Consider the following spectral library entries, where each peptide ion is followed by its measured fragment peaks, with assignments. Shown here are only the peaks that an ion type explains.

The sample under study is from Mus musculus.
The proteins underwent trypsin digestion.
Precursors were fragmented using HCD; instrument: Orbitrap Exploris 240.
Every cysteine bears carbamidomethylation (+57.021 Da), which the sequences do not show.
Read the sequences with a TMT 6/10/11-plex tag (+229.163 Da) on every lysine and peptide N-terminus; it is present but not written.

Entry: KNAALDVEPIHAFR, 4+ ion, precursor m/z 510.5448
110.070=306 H immonium
120.079=68 F immonium
175.116=119 y1
209.100=84 internal-HA
230.166=100 cleaved tag
265.641=141 y4(2+)
322.182=45 y2
386.752=63 b3(2+)
393.218=133 y3
422.270=145 b4(2+)
478.810=81 b5(2+)
513.249=31 y4-NH3
530.275=225 y4
536.324=999 b6(2+)
585.856=141 b7(2+)
643.357=66 y5
650.377=154 b8(2+)
740.407=230 y6
1071.642=38 b6
Confidence: 0.99